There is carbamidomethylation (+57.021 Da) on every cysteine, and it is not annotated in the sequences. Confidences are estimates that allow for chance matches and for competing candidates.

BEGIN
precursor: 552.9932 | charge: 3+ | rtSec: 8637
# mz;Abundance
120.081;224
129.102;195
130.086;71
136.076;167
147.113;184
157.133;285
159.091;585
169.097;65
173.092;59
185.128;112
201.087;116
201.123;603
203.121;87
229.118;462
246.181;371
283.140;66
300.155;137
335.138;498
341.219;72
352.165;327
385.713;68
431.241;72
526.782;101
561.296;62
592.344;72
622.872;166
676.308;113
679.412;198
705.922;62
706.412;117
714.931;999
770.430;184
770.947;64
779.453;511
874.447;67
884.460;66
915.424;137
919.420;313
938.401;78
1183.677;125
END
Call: VEAIIRPFKLEDVK
ID confidence: 0.90
Theoretical neutral mass: 1655.9610 Da; Bonds covered: 6 of 13; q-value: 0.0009; Neutral mass: 1655.958 Da; Order not fixed by the main ion series: I5-D12
Fragment matches: y12++ = 714.931, a2 = 201.123, y13++ = 779.453, b2 = 229.118, y2 = 246.181, AI-CO internal = 157.133, Imm-F = 120.081, y11++ = 679.412, y1-H2O = 129.102, y1 = 147.113, y10++ = 622.872, b3 = 300.155, EA internal = 201.087, AI internal = 185.128, y7-NH3++ = 431.241, y1-NH3 = 130.086, y13-NH3++ = 770.947, y12-H2O++ = 705.922, EA-CO internal = 173.092

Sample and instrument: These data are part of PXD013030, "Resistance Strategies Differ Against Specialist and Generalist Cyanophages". Conditions of this sample: organism: Synechococcus; treatment: uninfected. The digesting enzyme was trypsin. Fragmentation: HCD; instrument: Q Exactive.